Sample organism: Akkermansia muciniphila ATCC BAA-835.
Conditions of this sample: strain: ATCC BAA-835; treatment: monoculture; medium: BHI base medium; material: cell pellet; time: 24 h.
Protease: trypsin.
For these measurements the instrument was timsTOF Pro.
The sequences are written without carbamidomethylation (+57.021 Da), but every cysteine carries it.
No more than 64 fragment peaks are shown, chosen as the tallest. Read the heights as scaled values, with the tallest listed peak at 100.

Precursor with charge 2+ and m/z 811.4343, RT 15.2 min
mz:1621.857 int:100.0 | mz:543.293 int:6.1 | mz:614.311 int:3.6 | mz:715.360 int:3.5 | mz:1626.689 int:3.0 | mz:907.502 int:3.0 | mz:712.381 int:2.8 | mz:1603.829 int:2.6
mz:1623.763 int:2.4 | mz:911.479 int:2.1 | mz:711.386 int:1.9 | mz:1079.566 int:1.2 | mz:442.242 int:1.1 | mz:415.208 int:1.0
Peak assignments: y5 543.29, y7 711.39, y9 907.50, b6 614.31, b7 715.36, b9 911.48, b11 1079.57, prec 1621.86
Call: KADGLETPVPAPPAMK [strong, 90%]
Mods: none | Calculated mass: 1620.8545 Da | Precursor error: -0.3 ppm | Matched intensity: 90% | Bonds covered: 4 of 15 | From protein: Uncharacterized protein (Amuc_1656, B2UM31) | Taxon: Akkermansia muciniphila | Residues the ladder does not order: K1-E6, P8-V9, P10-A11, P12-K16